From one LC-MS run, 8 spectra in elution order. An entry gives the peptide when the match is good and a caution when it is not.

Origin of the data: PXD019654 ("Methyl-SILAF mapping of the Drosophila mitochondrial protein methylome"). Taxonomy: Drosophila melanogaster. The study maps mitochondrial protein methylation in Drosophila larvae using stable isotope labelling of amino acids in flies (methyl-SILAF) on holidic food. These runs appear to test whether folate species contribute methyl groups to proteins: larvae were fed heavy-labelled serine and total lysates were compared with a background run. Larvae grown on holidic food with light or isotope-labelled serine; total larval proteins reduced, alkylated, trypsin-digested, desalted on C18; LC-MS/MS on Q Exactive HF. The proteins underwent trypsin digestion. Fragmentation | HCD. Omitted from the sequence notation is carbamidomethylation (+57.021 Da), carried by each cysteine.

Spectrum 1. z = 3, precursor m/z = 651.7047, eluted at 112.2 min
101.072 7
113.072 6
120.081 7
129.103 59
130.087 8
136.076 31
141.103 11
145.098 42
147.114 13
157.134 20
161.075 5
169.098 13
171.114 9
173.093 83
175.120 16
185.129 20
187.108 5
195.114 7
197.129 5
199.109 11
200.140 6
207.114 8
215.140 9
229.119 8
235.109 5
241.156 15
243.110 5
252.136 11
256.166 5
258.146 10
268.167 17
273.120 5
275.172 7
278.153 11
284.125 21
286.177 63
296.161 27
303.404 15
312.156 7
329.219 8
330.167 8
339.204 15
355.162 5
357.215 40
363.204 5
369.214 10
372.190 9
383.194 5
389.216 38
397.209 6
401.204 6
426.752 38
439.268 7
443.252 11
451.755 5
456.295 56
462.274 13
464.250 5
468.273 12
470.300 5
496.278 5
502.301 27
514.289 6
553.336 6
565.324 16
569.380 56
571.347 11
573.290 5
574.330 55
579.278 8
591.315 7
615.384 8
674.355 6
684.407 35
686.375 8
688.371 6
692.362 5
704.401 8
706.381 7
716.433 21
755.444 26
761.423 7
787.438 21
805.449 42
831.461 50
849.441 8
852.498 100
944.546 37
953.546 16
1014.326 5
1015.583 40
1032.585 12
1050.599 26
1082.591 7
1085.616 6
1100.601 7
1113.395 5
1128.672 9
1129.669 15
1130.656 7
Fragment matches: 175.120 = y_1 +R, 456.295 = y_4 +PAI, 569.380 = y_5 +I, 684.407 = y_6 +D, 755.444 = y_7 +A, 852.498 = y_8 +P, 426.752 = y_8++, 953.546 = y_9 +T, 1050.599 = y_10 +P, 574.330 = y_11++ +P, 235.109 = b_2 +YA, 363.204 = b_3 +K, 462.274 = b_4 +V, 591.315 = b_5 +E, 296.161 = b_5++, 704.401 = b_6 +L, 805.449 = b_7 +T, 451.755 = b_8++ +P, 1100.601 = b_10 +PT, 692.362 = b_13++ +PAD, 439.268 = y_4-NH3, 468.273 = y_9-H2O++, 1032.585 = y_10-H2O, 565.324 = y_11-H2O++, 787.438 = b_7-H2O, 1082.591 = b_10-H2O, 207.114 = a_2, 141.103 = int PA-CO, 157.134 = int AI-CO, 169.098 = int PA, 171.114 = int TP-CO, 185.129 = int AI, 195.114 = int PP, 197.129 = int LT-H2O, 199.109 = int TP, 200.140 = int AK, 215.140 = int LT, 229.119 = int VE, 284.125 = int PAD, 339.204 = int KVE-H2O, 357.215 = int KVE, 397.209 = int TPPT, 443.252 = int VELT, 464.250 = int PPTPA, 470.300 = int KVEL, 579.278 = int PPTPAD, 136.076 = immonium Y
Peptide candidates:
* YAKVELTPPTPADIPAIR picked at isotope +1: 0.99
Source protein: ATP synthase subunit g (ATPsynG, Q9VKM3)

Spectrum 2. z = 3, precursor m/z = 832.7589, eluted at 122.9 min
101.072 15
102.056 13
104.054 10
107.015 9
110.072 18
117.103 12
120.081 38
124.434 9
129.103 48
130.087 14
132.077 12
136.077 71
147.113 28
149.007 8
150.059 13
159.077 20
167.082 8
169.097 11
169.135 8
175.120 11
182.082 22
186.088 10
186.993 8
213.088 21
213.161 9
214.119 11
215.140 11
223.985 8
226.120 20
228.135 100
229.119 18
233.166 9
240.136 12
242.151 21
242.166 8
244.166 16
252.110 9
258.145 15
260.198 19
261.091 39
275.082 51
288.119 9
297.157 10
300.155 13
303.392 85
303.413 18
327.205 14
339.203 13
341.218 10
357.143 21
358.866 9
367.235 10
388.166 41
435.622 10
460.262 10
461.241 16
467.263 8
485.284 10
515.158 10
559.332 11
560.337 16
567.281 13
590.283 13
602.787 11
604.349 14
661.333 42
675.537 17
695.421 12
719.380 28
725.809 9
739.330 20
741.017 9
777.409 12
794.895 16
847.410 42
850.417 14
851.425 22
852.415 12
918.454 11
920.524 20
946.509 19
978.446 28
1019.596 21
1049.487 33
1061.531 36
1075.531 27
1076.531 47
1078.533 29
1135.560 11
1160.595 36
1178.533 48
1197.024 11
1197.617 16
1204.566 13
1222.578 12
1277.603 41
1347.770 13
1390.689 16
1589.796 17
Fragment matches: 147.113 = y_1 +K, 260.198 = y_2 +L, 604.349 = y_5 +MNV, 719.380 = y_6 +D, 946.509 = y_8 +NL, 1061.531 = y_9 +D, 1160.595 = y_10 +V, 159.077 = b_2 +SA, 258.145 = b_3 +V, 1135.560 = b_11, 1222.578 = b_12 +S, 129.103 = y_1-H2O, 130.087 = y_1-NH3, 240.136 = b_3-H2O, 1204.566 = b_12-H2O, 602.787 = b_12-H2O++, 102.056 = immonium E, 104.054 = immonium M, 136.077 = immonium Y
Peptide candidates:
* SAVSEAYNKNASIVDNLDMNVLK picked at isotope +1: 0.99
Source protein: SD01848p (CPT2, Q8MQY1)

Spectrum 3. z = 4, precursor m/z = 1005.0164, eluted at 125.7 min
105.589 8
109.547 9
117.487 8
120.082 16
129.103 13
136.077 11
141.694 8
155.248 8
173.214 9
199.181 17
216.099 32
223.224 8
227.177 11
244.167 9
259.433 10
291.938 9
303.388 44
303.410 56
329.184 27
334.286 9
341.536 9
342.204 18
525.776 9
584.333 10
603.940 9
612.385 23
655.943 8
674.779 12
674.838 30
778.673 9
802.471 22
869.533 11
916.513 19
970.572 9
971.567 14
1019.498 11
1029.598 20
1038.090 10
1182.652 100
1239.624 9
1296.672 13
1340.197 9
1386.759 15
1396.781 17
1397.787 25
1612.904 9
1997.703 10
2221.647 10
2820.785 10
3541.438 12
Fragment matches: 612.385 = y_5, 970.572 = y_9, 1182.652 = y_11 +PD, 216.099 = b_2 +SQ, 329.184 = b_3 +L, 120.082 = immonium F, 136.077 = immonium Y, 971.567 = y_9 isotope
Peptide candidates:
* SQLLTGQAGHSSGMYGLHQGVHNFNVLPDTGSLPNLIR picked at isotope +1: 0.55

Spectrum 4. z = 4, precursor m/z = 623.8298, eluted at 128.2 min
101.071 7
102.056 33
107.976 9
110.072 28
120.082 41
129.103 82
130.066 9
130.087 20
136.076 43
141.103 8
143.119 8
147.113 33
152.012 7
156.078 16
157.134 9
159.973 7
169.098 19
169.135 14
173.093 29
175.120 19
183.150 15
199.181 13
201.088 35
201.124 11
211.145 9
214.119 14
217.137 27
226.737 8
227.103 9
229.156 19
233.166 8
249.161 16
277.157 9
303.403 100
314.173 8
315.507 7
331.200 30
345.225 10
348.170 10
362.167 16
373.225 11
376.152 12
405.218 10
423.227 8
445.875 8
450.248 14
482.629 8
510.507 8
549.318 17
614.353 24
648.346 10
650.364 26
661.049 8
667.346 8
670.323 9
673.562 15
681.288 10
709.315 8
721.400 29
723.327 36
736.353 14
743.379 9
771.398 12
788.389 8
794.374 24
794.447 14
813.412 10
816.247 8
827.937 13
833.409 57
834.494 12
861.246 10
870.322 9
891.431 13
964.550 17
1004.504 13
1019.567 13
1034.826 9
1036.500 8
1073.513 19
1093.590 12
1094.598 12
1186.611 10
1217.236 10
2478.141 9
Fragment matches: 147.113 = y_1 +K, 423.227 = y_3 +FE, 794.447 = y_6 +KKD, 964.550 = y_8 +GI, 1093.590 = y_9 +E, 771.398 = y_13++, 827.937 = y_14++ +L, 723.327 = b_6, 362.167 = b_6++, 129.103 = y_1-H2O, 130.087 = y_1-NH3, 405.218 = y_3-H2O, 169.098 = b_3-H2O++, 102.056 = immonium E, 110.072 = immonium H, 120.082 = immonium F, 136.076 = immonium Y, 1094.598 = y_9 isotope
Peptide candidates:
* KPEACHLLGDYLEGIKKDFEK picked at isotope +2: 0.90
Source protein: Cytochrome c oxidase assembly factor 7 homolog (Coa7, Q9W5N0)

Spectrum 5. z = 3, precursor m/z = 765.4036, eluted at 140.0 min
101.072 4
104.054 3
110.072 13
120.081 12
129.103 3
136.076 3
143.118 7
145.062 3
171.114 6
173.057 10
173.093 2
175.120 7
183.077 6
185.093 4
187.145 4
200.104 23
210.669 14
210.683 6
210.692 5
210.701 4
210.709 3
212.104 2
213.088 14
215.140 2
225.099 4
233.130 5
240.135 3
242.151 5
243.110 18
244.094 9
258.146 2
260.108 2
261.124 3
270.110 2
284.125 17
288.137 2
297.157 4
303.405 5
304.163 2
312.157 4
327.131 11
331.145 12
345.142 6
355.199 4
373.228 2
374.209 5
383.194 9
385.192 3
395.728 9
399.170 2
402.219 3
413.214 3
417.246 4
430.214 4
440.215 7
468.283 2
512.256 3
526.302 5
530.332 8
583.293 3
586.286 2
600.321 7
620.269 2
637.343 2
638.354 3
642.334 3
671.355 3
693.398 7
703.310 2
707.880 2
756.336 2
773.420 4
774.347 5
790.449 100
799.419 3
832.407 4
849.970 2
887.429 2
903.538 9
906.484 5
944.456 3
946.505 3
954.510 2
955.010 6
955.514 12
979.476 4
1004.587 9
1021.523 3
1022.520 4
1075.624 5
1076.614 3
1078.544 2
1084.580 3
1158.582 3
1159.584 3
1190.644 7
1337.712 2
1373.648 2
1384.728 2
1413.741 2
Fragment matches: 175.120 = y_1 +R, 304.163 = y_2 +E, 417.246 = y_3 +L, 530.332 = y_4 +L, 693.398 = y_5 +Y, 790.449 = y_6 +P, 395.728 = y_6++, 903.538 = y_7 +I, 1004.587 = y_8 +T, 1075.624 = y_9 +A, 1190.644 = y_10 +D, 1337.712 = y_11 +F, 200.104 = b_2 +AQ, 331.145 = b_3 +M, 430.214 = b_4 +V, 600.321 = b_6 +GL, 671.355 = b_7 +A, 799.419 = b_8 +Q, 773.420 = y_6-NH3, 183.077 = b_2-NH3, 583.293 = b_6-NH3, 1373.648 = b_14-H2O, 402.219 = a_4, 143.118 = int GL-CO, 171.114 = int GL, 173.093 = int AT, 187.145 = int TI-CO, 215.140 = int TI, 233.130 = int PY-CO, 242.151 = int GLA, 260.108 = int QM, 261.124 = int PY, 288.137 = int MVG, 374.209 = int IPY, 101.072 = immonium Q, 104.054 = immonium M, 120.081 = immonium F, 136.076 = immonium Y
Peptide candidates:
* AQMVGLAQGTFDATIPYLLER: 0.99

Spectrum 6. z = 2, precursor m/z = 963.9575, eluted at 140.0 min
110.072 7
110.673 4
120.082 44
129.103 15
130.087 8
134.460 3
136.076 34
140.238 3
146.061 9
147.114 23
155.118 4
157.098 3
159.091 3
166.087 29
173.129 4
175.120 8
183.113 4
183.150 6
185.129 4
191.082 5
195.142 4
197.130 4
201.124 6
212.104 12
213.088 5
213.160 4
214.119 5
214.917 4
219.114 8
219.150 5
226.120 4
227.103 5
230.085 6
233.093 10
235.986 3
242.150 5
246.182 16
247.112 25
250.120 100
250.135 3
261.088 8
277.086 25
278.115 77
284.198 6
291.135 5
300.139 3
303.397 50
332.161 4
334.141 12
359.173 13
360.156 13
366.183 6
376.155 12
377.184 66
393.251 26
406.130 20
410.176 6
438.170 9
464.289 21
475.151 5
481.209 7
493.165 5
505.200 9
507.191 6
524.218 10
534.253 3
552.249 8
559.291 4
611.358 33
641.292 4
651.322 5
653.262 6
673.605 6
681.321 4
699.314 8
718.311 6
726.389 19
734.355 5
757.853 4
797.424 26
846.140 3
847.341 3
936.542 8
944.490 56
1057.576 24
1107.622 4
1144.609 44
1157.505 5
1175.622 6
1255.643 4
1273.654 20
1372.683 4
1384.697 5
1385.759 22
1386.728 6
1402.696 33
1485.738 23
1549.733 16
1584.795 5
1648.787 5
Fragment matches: 147.114 = y_1 +K, 246.182 = y_2 +V, 393.251 = y_3 +F, 464.289 = y_4 +A, 611.358 = y_5 +F, 726.389 = y_6 +D, 797.424 = y_7 +A, 944.490 = y_8 +F, 1057.576 = y_9 +I, 1144.609 = y_10 +S, 1273.654 = y_11 +E, 1402.696 = y_12 +E, 1549.733 = y_13 +M(+15.99), 1648.787 = y_14 +V, 278.115 = b_2 +NY, 377.184 = b_3 +V, 524.218 = b_4 +M(+15.99), 653.262 = b_5 +E, 129.103 = y_1-H2O, 130.087 = y_1-NH3, 1255.643 = y_11-H2O, 1384.697 = y_12-H2O, 1485.738 = y_13-CH4SO, 1584.795 = y_14-CH4SO, 261.088 = b_2-NH3, 359.173 = b_3-H2O, 360.156 = b_3-NH3, 507.191 = b_4-NH3, 718.311 = b_6-CH4SO, 250.120 = a_2, 173.129 = int SI-CO, 183.113 = int SI-H2O, 201.124 = int SI, 219.114 = int FA, 247.112 = int VM(+15.99), 277.086 = int M(+15.99)E, 334.141 = int FAD, 366.183 = int FAF, 376.155 = int VM(+15.99)E, 406.130 = int M(+15.99)EE, 410.176 = int YVM(+15.99), 481.209 = int FADF, 493.165 = int M(+15.99)EES, 505.200 = int VM(+15.99)EE, 120.082 = immonium F, 136.076 = immonium Y
Peptide candidates:
* NYVM(+15.99)EESIFADFAFVK picked at isotope +1: 0.99

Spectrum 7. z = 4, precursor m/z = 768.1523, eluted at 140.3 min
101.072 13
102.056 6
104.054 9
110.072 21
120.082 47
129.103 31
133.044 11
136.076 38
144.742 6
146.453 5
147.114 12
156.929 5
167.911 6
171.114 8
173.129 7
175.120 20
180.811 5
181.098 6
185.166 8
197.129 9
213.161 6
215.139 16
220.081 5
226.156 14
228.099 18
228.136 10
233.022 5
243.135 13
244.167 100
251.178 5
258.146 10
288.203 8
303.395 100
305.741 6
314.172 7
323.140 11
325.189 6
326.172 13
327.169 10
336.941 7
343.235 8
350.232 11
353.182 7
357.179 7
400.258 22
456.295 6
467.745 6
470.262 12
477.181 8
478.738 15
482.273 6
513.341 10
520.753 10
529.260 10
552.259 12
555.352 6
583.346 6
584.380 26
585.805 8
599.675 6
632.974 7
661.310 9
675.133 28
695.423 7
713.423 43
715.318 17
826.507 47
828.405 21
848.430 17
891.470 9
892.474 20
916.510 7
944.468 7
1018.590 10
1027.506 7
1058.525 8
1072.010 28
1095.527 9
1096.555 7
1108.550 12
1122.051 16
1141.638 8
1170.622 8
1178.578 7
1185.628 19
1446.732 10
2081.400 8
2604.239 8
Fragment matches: 147.114 = y_1 +K, 244.167 = y_2 +P, 343.235 = y_3 +V, 400.258 = y_4 +G, 513.341 = y_5 +I, 584.380 = y_6 +A, 713.423 = y_7 +E, 826.507 = y_8 +L, 552.259 = b_4, 715.318 = b_5 +Y, 828.405 = b_6 +L, 478.738 = b_7++ +Q, 529.260 = b_8++ +T, 585.805 = b_9++ +L, 848.430 = b_13++, 1072.010 = b_17++, 129.103 = y_1-H2O, 226.156 = y_2-H2O, 171.114 = int IG, 185.166 = int VL-CO, 197.129 = int VP, 213.161 = int VL, 215.139 = int TL, 243.135 = int LE, 314.172 = int LEA, 101.072 = immonium Q, 102.056 = immonium E, 110.072 = immonium H, 120.082 = immonium F, 133.044 = immonium C(cam), 136.076 = immonium Y
Peptide candidates:
* HREEYLQTLFQHLETCGVLEAIGVPK picked at isotope +2: 0.98
Source protein: LD15586p (l(2)k09913, Q7K274)

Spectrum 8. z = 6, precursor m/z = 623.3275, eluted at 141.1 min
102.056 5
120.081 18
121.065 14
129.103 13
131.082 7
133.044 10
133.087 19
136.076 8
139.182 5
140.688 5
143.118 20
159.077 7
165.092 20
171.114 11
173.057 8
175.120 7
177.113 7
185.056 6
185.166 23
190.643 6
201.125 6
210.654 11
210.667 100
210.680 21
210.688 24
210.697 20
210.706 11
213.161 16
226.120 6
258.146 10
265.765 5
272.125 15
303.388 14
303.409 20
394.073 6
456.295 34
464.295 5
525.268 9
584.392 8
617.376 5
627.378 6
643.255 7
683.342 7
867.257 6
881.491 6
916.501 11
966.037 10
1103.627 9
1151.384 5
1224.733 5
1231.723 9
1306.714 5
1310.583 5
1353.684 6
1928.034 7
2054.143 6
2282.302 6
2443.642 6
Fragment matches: 175.120 = y_1 +R, 456.295 = y_4 +PLA, 584.392 = y_5 +K, 1103.627 = y_9, 1231.723 = y_10 +K, 916.501 = y_16++, 966.037 = y_17++ +V, 173.057 = b_2 +N(+0.98)G, 272.125 = b_3 +V, 525.268 = b_6-H2O, 683.342 = b_8-H2O, 102.056 = immonium E, 133.044 = immonium C(cam), 136.076 = immonium Y
Peptide candidates:
* N(+0.98)GVVTAGTASGICDGASAVIVASEEALKEYNLKPLAR picked at isotope +2: 0.90
Source protein: HL08109p (Acaa, Q9VL70)